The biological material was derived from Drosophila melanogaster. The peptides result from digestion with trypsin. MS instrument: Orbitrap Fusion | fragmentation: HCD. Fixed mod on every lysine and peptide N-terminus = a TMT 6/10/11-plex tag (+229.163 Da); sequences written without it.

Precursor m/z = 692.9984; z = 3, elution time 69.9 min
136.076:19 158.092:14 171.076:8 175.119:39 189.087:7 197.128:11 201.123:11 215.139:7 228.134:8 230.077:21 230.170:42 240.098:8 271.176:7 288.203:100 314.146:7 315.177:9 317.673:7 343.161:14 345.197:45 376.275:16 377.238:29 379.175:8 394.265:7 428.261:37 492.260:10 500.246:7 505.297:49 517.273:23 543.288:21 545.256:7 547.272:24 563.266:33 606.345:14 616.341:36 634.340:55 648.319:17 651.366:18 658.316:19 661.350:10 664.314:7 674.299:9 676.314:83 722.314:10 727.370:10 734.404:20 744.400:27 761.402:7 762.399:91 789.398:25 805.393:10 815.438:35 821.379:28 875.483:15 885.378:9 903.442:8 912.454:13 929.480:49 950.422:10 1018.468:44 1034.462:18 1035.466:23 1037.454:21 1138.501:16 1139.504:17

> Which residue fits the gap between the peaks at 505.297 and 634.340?
Peak-to-peak difference 129.043; matches glutamate (E), residue mass 129.043.

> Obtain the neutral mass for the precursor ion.
(m/z − 1.00728) × 3 = 2075.973 Da.

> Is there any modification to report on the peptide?
Yes, the peptide is modified: oxidation on M14.

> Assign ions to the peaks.
175.119 [y1+], 379.175 [y3+], 492.260 [y4+], 722.314 [y6+], 885.378 [y7+], 377.238 [b1+], 505.297 [b2+], 634.340 [b3+], 762.399 [b4+], 875.483 [b5+], 158.092 [y1-NH3+], 315.177 [y3-CH4SO+], 428.261 [y4-CH4SO+], 543.288 [y5-CH4SO+], 658.316 [y6-CH4SO+], 821.379 [y7-CH4SO+], 950.422 [y8-CH4SO+], 1037.454 [y9-CH4SO+], 1138.501 [y10-CH4SO+], 606.345 [a3+], 734.404 [a4+], 136.076 [imm. Y], 230.170 [intact tag], 1139.504 [y10-CH4SO+ isotope]

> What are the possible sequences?
FQEQITSEYDDLGM[+15.9949]R (confident)

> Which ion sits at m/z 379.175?
The signal at m/z 379.175 corresponds to y3+, namely the last 3 residues (GMR), charge 1+.